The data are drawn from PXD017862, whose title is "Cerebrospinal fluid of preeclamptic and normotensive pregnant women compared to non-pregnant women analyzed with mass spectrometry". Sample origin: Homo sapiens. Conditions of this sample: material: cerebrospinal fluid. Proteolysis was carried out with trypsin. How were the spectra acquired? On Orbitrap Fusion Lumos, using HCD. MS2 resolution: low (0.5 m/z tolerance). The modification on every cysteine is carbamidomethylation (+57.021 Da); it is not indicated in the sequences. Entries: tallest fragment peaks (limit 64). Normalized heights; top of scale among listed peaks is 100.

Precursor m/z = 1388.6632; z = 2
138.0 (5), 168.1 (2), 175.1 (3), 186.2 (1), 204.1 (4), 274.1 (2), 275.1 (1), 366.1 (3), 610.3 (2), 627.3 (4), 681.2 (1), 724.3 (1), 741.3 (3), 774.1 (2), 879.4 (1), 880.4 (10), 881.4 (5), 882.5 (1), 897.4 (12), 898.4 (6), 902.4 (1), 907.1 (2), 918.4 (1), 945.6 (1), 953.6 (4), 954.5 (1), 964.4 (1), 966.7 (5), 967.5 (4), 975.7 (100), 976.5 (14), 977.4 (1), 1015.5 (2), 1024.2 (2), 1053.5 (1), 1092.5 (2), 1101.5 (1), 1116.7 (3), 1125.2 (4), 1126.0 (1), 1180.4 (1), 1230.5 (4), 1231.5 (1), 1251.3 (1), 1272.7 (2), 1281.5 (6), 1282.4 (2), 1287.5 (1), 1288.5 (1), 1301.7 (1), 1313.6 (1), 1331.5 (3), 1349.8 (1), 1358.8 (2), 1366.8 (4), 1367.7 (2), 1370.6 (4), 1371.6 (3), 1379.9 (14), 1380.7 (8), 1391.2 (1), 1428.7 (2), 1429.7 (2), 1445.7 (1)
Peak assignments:
* 175.1 = y1 +R
* 627.3 = y5
* 741.3 = y6 +N
* 897.4 = y7 +R
* 907.1 = y16++
* 975.7 = y17++ +H
* 1125.2 = y20++ +PSD
* 1230.5 = b11
* 1331.5 = b12 +T
* 880.4 = y7-NH3
* 1379.9 = p-H2O++
* 881.4 = y7-NH3 M+1
* 898.4 = y7 M+1
* 1231.5 = b11 M+1
Likeliest peptide: SQPSQPSDHHETPPAAPDRNPQNIR, probability 0.99
PTMs: none; Formula: C115H178N40O41; Calculated monoisotopic mass: 2775.3073 Da; Protein match: Neural cell adhesion molecule L1-like protein (CHL1, O00533); Species: Homo sapiens; Neutral mass: 2775.312 Da